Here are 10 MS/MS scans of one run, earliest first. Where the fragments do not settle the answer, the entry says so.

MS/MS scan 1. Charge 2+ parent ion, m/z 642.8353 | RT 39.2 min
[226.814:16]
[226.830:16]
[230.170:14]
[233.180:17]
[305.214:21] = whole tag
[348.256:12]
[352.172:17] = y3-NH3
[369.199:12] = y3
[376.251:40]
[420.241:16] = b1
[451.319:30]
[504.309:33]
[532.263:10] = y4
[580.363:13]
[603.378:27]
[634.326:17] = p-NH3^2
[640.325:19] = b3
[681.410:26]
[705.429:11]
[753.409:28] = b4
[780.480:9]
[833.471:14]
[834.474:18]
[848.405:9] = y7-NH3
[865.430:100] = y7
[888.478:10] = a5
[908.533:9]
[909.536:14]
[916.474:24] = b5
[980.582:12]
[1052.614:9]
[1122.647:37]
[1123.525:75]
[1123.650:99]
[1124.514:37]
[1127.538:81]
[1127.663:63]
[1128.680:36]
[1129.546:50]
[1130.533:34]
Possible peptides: {"(tmtpro)-N(deam)GYLYHGR": "98%"}
Formula: C52[13C]7H86N14[15N]2O16; Theoretical neutral mass: 1283.6583 Da; Organism: Bdellovibrio bacteriovorus

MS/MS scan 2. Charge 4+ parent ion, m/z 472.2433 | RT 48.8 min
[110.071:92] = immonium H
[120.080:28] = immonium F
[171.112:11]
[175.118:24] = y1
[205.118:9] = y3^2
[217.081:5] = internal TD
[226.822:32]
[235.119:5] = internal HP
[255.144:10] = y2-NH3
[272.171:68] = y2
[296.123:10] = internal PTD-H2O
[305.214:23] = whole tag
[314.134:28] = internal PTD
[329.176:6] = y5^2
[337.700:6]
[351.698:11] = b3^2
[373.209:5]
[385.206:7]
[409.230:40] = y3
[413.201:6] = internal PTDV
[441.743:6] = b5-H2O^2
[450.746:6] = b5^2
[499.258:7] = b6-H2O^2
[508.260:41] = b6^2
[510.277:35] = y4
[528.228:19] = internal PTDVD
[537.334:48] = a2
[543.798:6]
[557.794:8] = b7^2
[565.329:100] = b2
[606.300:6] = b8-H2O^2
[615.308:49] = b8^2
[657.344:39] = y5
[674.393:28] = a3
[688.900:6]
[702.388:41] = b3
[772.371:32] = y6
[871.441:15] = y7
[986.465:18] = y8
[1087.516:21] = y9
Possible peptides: {"(tmtpro)-PYHPTDVDFTHPR": "99%"}
Formula: C80[13C]7H125N21[15N]2O24; Theoretical neutral mass: 1884.9443 Da

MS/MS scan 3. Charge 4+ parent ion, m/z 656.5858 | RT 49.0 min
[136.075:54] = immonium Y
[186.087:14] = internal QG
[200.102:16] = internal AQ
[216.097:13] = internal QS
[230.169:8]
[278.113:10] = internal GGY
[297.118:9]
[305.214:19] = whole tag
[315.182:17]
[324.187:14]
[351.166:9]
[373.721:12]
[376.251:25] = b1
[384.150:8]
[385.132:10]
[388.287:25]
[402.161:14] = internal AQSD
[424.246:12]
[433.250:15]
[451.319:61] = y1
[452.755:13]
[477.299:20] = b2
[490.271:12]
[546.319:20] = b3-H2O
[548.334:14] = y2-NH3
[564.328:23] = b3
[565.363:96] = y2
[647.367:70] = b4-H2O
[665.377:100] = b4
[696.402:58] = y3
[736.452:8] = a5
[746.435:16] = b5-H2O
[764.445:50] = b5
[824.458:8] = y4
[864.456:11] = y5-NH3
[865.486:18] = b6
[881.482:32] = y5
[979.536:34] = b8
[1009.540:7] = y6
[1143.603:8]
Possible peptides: {"(tmtpro)-ATSTVTGGYAQSDAQGQMNK(tmtpro)": "99%"}
Formula: C97[13C]14H181N27[15N]4O39S; Theoretical neutral mass: 2622.3205 Da

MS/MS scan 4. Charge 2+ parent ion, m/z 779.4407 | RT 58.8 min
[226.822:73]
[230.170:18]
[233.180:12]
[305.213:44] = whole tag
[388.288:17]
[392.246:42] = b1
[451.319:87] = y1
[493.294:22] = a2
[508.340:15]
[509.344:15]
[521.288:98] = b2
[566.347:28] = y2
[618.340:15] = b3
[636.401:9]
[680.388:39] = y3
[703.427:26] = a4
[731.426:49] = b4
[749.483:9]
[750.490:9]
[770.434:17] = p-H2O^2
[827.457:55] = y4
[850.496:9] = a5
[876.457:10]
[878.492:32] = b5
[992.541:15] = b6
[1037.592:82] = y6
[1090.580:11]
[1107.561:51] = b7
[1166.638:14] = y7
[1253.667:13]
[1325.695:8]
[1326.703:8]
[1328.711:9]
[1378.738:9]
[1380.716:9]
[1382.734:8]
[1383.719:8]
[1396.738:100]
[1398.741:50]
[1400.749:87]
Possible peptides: {"(tmtpro)-SQ(deam)PIFNDK(tmtpro)": "99%"}
Formula: C58[13C]14H114N12[15N]4O21; Theoretical neutral mass: 1556.8696 Da

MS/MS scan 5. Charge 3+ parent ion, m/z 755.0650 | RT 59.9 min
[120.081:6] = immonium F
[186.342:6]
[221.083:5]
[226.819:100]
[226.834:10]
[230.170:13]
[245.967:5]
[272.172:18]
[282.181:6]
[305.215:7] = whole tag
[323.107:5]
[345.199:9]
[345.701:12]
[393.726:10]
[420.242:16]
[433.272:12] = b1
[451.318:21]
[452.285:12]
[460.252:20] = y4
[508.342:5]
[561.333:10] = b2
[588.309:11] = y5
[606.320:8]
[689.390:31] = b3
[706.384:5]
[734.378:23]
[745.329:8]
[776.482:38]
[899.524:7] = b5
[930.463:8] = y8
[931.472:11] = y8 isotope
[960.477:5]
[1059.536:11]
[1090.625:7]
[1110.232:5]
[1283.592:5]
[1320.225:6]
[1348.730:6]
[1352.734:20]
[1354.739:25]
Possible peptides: {"(tmtpro)-QQQPLASFQNEVQPSTR selected as M+1": "90%"}
Formula: C91[13C]7H157N27[15N]2O32; Theoretical neutral mass: 2261.1725 Da

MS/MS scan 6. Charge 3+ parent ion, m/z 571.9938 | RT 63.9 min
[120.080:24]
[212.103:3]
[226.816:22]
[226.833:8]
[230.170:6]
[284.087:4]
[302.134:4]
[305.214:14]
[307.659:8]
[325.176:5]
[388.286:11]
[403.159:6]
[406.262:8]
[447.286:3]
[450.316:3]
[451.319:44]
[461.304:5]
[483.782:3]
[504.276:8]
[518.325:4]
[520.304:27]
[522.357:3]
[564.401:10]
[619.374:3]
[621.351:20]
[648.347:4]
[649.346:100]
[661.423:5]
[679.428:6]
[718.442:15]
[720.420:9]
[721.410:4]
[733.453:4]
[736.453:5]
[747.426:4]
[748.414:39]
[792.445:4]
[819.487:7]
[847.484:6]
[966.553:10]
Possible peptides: no peptide assigned

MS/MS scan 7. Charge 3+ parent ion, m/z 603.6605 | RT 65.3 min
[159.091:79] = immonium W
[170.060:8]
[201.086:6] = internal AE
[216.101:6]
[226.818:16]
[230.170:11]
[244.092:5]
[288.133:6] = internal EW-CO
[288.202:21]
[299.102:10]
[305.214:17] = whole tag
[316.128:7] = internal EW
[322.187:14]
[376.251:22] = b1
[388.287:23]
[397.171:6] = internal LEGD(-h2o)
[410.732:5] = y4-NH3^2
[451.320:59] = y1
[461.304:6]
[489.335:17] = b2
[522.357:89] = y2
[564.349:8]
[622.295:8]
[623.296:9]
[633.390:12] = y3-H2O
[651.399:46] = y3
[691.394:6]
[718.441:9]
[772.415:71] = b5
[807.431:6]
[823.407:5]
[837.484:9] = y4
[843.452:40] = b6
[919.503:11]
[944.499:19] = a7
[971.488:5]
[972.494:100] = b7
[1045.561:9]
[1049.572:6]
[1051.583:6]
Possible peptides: {"(tmtpro)-ALEGD(-h2o)AEWEAK(tmtpro)": "60%", "(tmtpro)-ALE(-h2o)GDAEWEAK(tmtpro)": "30%"}

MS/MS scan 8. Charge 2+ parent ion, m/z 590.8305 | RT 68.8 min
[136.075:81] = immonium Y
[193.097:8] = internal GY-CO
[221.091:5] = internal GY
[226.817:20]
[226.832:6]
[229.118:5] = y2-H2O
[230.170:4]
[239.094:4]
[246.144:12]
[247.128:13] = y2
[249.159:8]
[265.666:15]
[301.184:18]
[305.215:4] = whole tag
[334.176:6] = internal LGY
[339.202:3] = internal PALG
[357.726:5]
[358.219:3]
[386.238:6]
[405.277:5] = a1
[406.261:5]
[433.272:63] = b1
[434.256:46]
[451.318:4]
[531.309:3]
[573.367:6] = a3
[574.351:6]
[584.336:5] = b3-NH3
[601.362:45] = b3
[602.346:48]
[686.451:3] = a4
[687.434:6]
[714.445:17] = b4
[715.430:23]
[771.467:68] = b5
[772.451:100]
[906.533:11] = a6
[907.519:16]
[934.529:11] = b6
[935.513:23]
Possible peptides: {"(tmtpro)-QPALGYLN(deam)": "98%"}
Formula: C48[13C]7H86N10[15N]2O16; Theoretical neutral mass: 1179.6460 Da

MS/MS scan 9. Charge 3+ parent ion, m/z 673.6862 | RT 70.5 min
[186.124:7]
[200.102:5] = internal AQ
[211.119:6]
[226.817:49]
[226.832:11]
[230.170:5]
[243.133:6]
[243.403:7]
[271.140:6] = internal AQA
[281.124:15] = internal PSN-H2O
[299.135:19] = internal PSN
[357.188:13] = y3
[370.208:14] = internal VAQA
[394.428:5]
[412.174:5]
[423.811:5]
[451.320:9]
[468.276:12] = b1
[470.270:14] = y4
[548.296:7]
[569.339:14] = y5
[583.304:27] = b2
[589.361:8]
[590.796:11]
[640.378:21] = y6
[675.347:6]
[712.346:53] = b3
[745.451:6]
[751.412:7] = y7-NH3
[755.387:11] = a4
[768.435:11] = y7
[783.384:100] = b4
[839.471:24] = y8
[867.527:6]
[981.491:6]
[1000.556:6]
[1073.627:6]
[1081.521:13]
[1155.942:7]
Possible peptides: {"(tmtpro)-YDEAPSNVAQAVIE(-h2o)AR": "75%", "another sequence or form": "25%"}

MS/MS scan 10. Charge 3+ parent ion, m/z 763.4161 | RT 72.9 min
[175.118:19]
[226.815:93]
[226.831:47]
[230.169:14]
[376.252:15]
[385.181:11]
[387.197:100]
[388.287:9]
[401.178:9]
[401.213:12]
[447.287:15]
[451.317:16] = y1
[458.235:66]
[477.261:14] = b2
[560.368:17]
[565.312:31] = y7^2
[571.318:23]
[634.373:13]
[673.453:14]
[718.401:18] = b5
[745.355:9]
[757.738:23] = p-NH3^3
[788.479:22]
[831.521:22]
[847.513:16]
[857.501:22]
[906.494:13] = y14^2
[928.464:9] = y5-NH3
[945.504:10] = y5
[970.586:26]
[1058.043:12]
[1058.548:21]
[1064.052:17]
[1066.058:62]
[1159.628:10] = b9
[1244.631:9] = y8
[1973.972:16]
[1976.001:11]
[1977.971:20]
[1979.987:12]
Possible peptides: {"(tmtpro)-GDVAALNVDALTENQK(tmtpro) plus a sodium ion in place of a proton (+21.982 Da), site not determined": "40%", "another sequence or form": "60%"}

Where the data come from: The proteins were cleaved with trypsin. Mass spectrometer: Orbitrap Fusion Lumos.